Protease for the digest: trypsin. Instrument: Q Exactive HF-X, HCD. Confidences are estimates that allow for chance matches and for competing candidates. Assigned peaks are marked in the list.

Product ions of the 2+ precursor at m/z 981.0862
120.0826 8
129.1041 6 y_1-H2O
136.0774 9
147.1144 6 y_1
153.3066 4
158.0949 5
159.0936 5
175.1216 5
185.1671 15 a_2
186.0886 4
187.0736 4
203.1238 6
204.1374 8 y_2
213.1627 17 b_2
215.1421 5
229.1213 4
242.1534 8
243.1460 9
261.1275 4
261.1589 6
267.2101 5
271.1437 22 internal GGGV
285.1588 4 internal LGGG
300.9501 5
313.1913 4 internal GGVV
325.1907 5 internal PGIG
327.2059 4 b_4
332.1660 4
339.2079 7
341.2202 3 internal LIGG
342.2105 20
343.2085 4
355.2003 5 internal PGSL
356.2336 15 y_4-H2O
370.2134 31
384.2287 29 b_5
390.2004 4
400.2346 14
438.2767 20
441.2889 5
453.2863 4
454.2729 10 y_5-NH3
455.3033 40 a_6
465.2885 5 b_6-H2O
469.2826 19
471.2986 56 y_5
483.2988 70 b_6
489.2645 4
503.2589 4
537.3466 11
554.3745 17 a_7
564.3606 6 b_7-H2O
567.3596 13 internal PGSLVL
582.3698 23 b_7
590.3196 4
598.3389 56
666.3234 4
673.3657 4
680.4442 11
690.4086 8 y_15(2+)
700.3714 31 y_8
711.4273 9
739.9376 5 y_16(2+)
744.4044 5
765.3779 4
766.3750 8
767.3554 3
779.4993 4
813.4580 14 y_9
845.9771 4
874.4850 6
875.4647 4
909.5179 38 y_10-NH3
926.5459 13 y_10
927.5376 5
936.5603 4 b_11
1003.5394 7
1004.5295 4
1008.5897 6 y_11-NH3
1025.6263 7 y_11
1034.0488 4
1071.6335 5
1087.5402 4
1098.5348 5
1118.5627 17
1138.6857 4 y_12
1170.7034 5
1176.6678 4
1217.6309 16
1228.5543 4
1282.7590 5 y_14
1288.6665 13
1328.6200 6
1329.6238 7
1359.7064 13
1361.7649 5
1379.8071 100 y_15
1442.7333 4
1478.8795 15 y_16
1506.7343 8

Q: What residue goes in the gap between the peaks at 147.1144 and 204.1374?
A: Difference 57.0230, in line with glycine (G) (residue mass 57.0215).

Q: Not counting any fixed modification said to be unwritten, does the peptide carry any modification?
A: No, none to report.

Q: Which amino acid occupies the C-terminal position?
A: Lysine, written K.

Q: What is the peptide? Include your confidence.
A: VLGGGVVPGSLVLIGGDPGIGK
ID confidence: 99%
Other possibilities: none

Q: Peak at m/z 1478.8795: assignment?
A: Assignment for m/z 1478.8795: y_16, i.e. the last 16 residues (VPGSLVLIGGDPGIGK), charge 1+.

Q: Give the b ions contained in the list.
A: b2, b4, b5, b6, b7 and b11.

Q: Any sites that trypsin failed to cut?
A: There are none.